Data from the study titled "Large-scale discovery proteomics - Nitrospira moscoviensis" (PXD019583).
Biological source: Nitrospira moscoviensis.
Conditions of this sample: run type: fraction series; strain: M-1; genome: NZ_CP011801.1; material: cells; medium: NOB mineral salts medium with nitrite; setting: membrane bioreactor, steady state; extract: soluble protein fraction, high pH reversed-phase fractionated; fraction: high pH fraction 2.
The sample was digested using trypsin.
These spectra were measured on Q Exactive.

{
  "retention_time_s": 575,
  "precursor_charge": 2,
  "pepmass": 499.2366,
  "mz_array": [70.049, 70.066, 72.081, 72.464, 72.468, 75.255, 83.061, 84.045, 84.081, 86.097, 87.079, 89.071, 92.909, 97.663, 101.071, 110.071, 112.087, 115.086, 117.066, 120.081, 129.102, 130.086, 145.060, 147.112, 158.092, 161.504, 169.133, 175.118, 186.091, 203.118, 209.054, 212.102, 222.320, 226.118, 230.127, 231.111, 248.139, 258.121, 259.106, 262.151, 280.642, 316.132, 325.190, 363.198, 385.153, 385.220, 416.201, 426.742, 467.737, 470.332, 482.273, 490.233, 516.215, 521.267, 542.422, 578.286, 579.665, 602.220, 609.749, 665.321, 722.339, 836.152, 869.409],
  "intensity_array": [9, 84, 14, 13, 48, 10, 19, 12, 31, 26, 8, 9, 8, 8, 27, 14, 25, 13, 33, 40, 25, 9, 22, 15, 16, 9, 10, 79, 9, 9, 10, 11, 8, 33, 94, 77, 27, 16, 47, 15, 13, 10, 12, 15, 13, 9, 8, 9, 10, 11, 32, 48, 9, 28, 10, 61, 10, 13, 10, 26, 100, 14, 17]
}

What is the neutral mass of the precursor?
Using (m/z − 1.00728) × 2, the mass is 996.459 Da.

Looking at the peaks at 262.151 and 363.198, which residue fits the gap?
A gap of 101.047 fits threonine (T), residue mass 101.048.

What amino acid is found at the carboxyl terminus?
Arginine, written R.

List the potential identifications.
#1 QFGSGGTTSR | secure

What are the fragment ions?
| m/z | ion |
|---|---|
| 84.05 | Q-NH3 immonium |
| 101.07 | a(1) |
| 112.09 | R-NH3 immonium |
| 117.07 | int(GS-CO) |
| 120.08 | F immonium |
| 145.06 | int(GS) |
| 158.09 | y(1)-NH3 |
| 175.12 | y(1) |
| 248.14 | a(2) |
| 258.12 | b(2)-H2O |
| 259.11 | b(2)-NH3 |
| 262.15 | y(2) |
| 280.64 | y(6)-H2O++ |
| 316.13 | b(3)-NH3 |
| 363.20 | y(3) |
| 490.23 | precursor-H2O++ |
| 516.22 | b(6)-H2O |
| 521.27 | y(5) |
| 578.29 | y(6) |
| 665.32 | y(7) |
| 722.34 | y(8) |
| 869.41 | y(9) |